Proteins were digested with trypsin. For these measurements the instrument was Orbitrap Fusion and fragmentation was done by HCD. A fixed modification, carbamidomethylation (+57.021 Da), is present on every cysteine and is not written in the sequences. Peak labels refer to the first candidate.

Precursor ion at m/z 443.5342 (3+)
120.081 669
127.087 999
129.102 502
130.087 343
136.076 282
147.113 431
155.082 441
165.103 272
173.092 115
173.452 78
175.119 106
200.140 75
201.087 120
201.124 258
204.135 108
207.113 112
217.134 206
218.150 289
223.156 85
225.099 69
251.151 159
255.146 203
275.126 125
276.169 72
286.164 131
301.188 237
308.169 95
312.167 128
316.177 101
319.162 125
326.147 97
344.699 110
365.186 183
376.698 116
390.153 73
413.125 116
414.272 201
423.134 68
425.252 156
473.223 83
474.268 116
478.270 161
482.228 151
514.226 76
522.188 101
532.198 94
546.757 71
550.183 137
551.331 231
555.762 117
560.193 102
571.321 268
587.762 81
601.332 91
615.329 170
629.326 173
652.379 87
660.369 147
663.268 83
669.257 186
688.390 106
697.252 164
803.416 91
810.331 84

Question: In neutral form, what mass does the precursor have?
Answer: Computed: 1327.581 Da. Method: (m/z − 1.00728) × 3.

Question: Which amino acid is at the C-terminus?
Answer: Lysine (K).

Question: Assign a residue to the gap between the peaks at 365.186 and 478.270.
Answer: Gap of 113.084 observed, consistent with residue mass 113.084 for leucine or isoleucine (L/I).

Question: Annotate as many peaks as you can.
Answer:
- 147.113: y_1 +K
- 218.150: y_2 +A
- 365.186: y_3 +M(ox)
- 478.270: y_4 +L
- 615.329: y_5 +H
- 308.169: y_5++
- 376.698: y_6++ +H
- 514.226: y_8++ +CD
- 587.762: y_9++ +F
- 155.082: b_2 +GP
- 129.102: y_1-H2O
- 130.087: y_1-NH3
- 200.140: y_2-H2O
- 201.124: y_2-NH3
- 301.188: y_3-CH4SO
- 414.272: y_4-CH4SO
- 551.331: y_5-CH4SO
- 276.169: y_5-CH4SO++
- 688.390: y_6-CH4SO
- 344.699: y_6-CH4SO++
- 803.416: y_7-CH4SO
- 482.228: y_8-CH4SO++
- 555.762: y_9-CH4SO++
- 127.087: a_2
- 390.153: int(DHH)
- 413.125: int(CDH)
- 423.134: int(FCD)
- 550.183: int(CDHH)
- 560.193: int(FCDH)
- 120.081: imm F

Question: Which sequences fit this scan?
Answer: GPFCDHHLM(ox)AK [99%]

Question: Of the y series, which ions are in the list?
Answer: y1, y2, y3, y4, y5, y6, y8 and y9.